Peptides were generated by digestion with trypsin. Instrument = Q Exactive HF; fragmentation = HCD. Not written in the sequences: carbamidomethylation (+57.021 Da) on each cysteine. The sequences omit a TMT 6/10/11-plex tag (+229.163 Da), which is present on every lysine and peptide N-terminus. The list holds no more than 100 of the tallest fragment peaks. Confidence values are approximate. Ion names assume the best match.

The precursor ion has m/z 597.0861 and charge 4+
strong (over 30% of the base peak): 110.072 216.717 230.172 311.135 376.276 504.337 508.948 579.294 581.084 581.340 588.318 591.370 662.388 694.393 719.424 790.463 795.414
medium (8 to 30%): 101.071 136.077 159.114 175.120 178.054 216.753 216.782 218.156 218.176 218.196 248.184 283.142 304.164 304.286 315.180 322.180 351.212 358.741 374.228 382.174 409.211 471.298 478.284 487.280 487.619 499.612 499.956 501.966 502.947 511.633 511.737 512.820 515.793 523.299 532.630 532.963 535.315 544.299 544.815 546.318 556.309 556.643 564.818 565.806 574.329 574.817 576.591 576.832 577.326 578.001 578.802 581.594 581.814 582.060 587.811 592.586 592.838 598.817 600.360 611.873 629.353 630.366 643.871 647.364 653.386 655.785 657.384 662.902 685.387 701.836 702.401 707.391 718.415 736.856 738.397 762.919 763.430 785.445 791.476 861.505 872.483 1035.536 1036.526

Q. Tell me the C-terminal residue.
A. K, that is, lysine.

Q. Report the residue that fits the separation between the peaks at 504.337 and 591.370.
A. The match is serine (S): gap 87.033, residue mass 87.032.

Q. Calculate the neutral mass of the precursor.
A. 2384.315 Da, obtained as 4 × (m/z − 1.00728).

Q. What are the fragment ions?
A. 376.28 y1, 504.34 y2, 591.37 y3, 719.42 y4, 790.46 y5, 861.51 y6, 358.74 b2^2+, 471.30 b4^2+, 544.82 b5^2+, 643.87 b7^2+, 694.39 b8^2+, 762.92 b9^2+, 508.95 b9^3+, 532.63 b10^3+, 556.31 b11^3+, 702.40 y4-NH3, 351.21 y4-H2O^2+, 685.39 b8-H2O^2+, 581.08 p-CH4SO^4+, 592.59 p-H2O^4+, 592.84 p-NH3^4+, 579.29 internal-PTTHAA, 101.07 immonium Q, 110.07 immonium H, 230.17 intact tag, 532.96 b10^3+ isotope, 556.64 b11^3+ isotope, 581.34 p-CH4SO^4+ isotope, 581.59 p-CH4SO^4+ 2nd isotope

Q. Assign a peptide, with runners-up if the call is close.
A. EKPQM[Oxidation]PTTHAAQSQK
Estimated confidence: near certain, 99%

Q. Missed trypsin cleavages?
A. It has none.

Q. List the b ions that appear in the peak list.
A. b2, b4, b5, b7, b8, b9, b10 and b11.

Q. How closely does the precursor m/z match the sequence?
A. Compared with the calculated m/z (597.0845), the error amounts to +2.6 ppm.

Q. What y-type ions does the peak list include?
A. y1, y2, y3, y4, y5 and y6.